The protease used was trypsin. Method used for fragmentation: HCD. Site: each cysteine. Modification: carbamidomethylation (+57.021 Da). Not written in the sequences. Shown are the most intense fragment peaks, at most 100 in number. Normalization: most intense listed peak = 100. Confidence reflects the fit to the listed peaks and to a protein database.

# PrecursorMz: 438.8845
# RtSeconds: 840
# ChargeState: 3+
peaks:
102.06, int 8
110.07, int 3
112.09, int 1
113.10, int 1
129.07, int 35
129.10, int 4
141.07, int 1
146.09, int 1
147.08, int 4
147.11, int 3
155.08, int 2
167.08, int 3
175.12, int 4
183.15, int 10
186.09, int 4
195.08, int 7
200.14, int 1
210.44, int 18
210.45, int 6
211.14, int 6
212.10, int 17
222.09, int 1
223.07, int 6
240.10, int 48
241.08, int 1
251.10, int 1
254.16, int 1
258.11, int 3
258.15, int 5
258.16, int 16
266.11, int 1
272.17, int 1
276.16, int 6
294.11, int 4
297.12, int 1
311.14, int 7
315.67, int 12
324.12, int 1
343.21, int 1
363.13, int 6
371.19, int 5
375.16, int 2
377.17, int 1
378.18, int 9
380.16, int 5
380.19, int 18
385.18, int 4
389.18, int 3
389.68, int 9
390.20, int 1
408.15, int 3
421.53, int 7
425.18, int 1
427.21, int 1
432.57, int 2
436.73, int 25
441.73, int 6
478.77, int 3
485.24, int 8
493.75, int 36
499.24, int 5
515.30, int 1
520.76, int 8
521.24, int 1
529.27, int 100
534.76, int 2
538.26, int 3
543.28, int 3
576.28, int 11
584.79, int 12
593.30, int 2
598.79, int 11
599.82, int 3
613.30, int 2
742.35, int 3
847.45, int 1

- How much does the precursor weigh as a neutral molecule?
  1313.632 Da, obtained as 3 × (m/z − 1.00728).

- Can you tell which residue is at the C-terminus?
  Arginine, i.e. R.

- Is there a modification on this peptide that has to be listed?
  No.

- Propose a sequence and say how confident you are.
  EQANLEDRSPR
Estimated probability: 0.99
Alternative assignments: none found

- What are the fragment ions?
  m/z 175.12: y1
m/z 272.17: y2
m/z 515.30: y4
m/z 258.16: y4^2+
m/z 315.67: y5^2+
m/z 380.19: y6^2+
m/z 436.73: y7^2+
m/z 493.75: y8^2+
m/z 529.27: y9^2+
m/z 593.30: y10^2+
m/z 258.11: b2
m/z 254.16: y2-18
m/z 613.30: y5-17
m/z 742.35: y6-17
m/z 371.19: y6-18^2+
m/z 485.24: y8-17^2+
m/z 520.76: y9-17^2+
m/z 584.79: y10-17^2+
m/z 240.10: b2-18
m/z 241.08: b2-17
m/z 311.14: b3-18
m/z 425.18: b4-18
m/z 538.26: b5-18
m/z 102.06: a1
m/z 186.09: AN internal
m/z 112.09: immonium R-17